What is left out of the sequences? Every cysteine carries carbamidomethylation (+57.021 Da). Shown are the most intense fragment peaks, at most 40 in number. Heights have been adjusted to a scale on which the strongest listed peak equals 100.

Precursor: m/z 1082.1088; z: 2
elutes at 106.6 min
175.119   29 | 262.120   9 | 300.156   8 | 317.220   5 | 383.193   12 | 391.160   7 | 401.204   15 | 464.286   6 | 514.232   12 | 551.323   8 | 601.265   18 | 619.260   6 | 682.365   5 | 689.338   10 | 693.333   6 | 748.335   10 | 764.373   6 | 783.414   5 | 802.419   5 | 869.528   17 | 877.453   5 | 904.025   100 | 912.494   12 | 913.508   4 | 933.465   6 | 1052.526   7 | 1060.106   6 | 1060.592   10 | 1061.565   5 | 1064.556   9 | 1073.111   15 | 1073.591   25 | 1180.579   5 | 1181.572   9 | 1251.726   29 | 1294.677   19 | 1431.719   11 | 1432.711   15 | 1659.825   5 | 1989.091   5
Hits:
1. VAADGLTQRPWVPAALASALR	tentative
Neutral mass: 2162.203 Da
What each peak is: 175.12 y1; 869.53 y9; 904.03 y17^2; 912.49 b9; 1073.11 precursor-H2O^2; 1073.59 precursor-NH3^2; 1251.73 y12; 1989.09 b20
Probably co-isolated: AANDAHIALTTGPQESDPMYEVMIGGWGNAK/3 at m/z 1082.17, with 689.34 y7; 693.33 b7; 764.37 b8; 802.42 y8; 877.45 b9; 933.47 y9

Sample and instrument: Species sampled: Bombyx mori. Sample details: material: whole animal; time: pupa, day 3 post-pupation; stage: pupa. Proteins were proteolysed with trypsin. Fragmentation by HCD; spectra measured on Orbitrap Exploris 480.